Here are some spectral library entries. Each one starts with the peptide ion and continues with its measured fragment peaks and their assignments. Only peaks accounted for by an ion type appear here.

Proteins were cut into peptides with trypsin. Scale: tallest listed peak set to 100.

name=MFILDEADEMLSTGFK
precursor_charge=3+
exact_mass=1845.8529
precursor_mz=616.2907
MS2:
539.282;100 <y5>
652.366;99 <y6>
279.116;63 <b2>
104.053;58 <immonium M>
783.406;53 <y7>
251.122;52 <a2>
120.081;52 <immonium F>
102.055;47 <immonium E>
392.196;39 <b3>
452.250;35 <y4>
147.114;32 <y1>
351.203;29 <y3>
1027.477;22 <y9>
912.448;21 <y8>
294.181;18 <y2>
261.141;18 <y5-H2O(2+)>
316.113;15 <int DEA>
749.354;11 <b6>
376.119;10 <int DEM>
894.444;10 <y8-H2O>
201.124;9 <int LS>
342.203;8 <int ILD>
620.306;8 <b5>
298.102;6 <int DEA-H2O>
471.243;5 <int ILDE>
505.289;5 <b4>
489.204;5 <int DEML>
$$$$
Confidence: 99%

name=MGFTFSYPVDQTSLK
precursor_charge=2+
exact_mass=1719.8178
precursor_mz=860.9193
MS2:
887.484;100 <y8>
129.101;67 <y1-H2O>
120.081;51 <immonium F>
1137.578;44 <y10>
1050.547;30 <y9>
136.075;28 <immonium Y>
1284.642;26 <y11>
691.361;16 <y6>
336.136;11 <b3>
576.340;11 <y5>
1385.688;11 <y12>
189.073;10 <b2>
347.228;10 <y3>
1119.570;10 <y10-H2O>
869.464;10 <y8-H2O>
343.159;8 <int VDQ>
288.133;7 <int GFT-H2O>
306.144;5 <int GFT>
$$$$
Confidence: 99%

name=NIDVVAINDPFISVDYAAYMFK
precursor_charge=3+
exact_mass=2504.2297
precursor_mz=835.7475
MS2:
1194.554;100 <y10>
200.137;85 <a2>
120.082;68 <immonium F>
1008.450;63 <y8>
136.076;58 <immonium Y>
343.161;54 <b3>
147.110;44 <y1>
442.231;37 <b4>
588.288;33 <y4>
1307.650;32 <y11>
1107.521;31 <y9>
129.101;31 <y1-H2O>
612.337;31 <b6>
730.360;29 <y6>
659.324;27 <y5>
893.424;27 <y7>
294.179;27 <y2>
541.302;23 <b5>
425.220;20 <y3>
$$$$
Confidence: 99%

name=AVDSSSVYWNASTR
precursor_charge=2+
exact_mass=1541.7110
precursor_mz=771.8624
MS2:
897.423;100 <y7>
143.116;56 <a2>
734.358;52 <y6>
1083.522;49 <y9>
1372.612;40 <y12>
171.113;36 <b2>
996.489;35 <y8>
1170.555;30 <y10>
1257.587;26 <y11>
548.280;21 <y5>
286.140;15 <b3>
136.074;14 <immonium Y>
363.199;8 <y3>
434.238;8 <y4>
203.067;7 <int DS>
373.173;7 <b4>
529.227;7 <b6-H2O>
159.093;6 <immonium W>
187.106;5 <int SV>
880.387;5 <y7-NH3>
442.192;5 <b5-H2O>
355.162;5 <b4-H2O>
276.167;4 <y2>
$$$$
Confidence: 99%